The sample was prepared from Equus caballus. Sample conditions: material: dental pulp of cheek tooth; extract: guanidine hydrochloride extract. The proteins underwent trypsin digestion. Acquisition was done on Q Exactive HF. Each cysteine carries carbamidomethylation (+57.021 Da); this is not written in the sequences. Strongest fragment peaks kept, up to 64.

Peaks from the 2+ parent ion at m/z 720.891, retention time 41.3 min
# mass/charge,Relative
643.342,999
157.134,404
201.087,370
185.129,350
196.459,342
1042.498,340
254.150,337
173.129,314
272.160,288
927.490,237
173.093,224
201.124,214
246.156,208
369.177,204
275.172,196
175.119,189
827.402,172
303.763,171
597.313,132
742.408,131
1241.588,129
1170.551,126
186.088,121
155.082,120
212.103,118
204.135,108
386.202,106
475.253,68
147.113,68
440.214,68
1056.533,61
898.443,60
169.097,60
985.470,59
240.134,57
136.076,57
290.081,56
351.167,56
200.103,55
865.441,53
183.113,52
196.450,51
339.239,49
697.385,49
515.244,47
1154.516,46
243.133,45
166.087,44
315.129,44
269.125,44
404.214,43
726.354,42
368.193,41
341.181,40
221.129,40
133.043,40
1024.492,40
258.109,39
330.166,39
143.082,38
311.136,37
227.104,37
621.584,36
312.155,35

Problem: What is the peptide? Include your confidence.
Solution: ALSLEGQVPAAEAGK (99%)

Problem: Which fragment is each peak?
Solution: 147.113: y(1) | 204.135: y(2) | 275.172: y(3) | 404.214: y(4) | 475.253: y(5) | 643.342: y(7) | 742.408: y(8) | 927.490: y(10) | 1056.533: y(11) | 185.129: b(2) | 272.160: b(3) | 386.202: y(4)-H2O | 254.150: b(3)-H2O | 157.134: a(2) | 143.082: internal-AA | 169.097: internal-PA | 173.093: internal-AE-CO | 173.129: internal-LS-CO | 183.113: internal-LS-H2O | 186.088: internal-GQ | 201.087: internal-AE | 201.124: internal-LS | 240.134: internal-PAA | 243.133: internal-LE | 258.109: internal-EAG | 312.155: internal-SLE-H2O | 315.129: internal-EGQ | 330.166: internal-SLE | 369.177: internal-PAAE | 440.214: internal-PAAEA

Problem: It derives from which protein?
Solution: Periaxin (PRX, A0A3Q2I4C1), residues 824 to 838.

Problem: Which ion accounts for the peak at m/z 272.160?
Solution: Peak m/z 272.160 -> b(3): the first 3 residues (ALS), charge 1+.

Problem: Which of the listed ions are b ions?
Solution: b2 and b3.

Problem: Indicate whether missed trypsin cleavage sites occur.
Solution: None.